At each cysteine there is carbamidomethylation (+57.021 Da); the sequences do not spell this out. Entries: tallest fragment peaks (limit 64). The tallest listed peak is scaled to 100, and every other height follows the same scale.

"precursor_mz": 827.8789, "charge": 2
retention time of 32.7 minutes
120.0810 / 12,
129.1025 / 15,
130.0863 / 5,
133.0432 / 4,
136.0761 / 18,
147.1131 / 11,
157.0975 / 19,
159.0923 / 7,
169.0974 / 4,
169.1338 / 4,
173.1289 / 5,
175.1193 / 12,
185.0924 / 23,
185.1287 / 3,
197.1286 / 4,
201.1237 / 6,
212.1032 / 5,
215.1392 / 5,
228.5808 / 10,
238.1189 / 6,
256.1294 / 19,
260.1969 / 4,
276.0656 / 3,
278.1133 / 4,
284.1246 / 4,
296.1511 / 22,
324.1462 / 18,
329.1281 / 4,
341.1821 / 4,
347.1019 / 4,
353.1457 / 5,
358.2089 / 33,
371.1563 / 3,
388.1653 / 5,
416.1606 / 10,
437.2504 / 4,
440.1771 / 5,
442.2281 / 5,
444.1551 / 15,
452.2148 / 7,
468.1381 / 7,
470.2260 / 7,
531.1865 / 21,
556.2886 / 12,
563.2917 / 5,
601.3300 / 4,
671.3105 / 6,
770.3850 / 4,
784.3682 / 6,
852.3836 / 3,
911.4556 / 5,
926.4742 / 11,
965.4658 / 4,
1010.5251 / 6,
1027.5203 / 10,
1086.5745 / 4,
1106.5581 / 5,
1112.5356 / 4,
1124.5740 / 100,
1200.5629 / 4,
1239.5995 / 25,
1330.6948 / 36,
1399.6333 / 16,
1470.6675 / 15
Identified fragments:
- 175.1193: y1 +R
- 556.2886: y4 +FFS
- 671.3105: y5 +D
- 770.3850: y6 +V
- 926.4742: y8 +VG
- 1027.5203: y9 +T
- 1124.5740: y10 +P
- 1239.5995: y11 +D
- 1399.6333: y12 +C
- 1470.6675: y13 +A
- 784.3682: y14++ +P
- 185.0924: b2 +SP
- 256.1294: b3 +A
- 416.1606: b4 +C
- 531.1865: b5 +D
- 1106.5581: y10-H2O
- 238.1189: b3-H2O
- 157.0975: a2
- 388.1653: a4
- 169.0974: PA internal
- 173.1289: TV-CO internal
- 201.1237: TV internal
- 276.0656: CD internal
- 329.1281: PAC internal
- 347.1019: ACD internal
- 444.1551: PACD internal
- 120.0810: Imm-F
- 133.0432: Imm-C(cam)
Assignment: SPACDPTVGVDFFSR
Est. probability: 0.99
Mods: only the fixed ones
Molecular formula: C72H107N19O24S
Monoisotopic mass: 1653.7457 Da
Precursor mass error: -1.5 ppm
Explained intensity: 57%
Bond coverage: 11 of 14
Protein's organism: Homo sapiens
Precursor neutral mass: 1653.743 Da
Order not shown by the fragments: V8-G9, F12-S14

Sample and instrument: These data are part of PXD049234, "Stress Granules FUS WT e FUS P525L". The sample analysed here came from Homo sapiens. Digestion: trypsin. Acquired on Orbitrap Exploris 480 with HCD.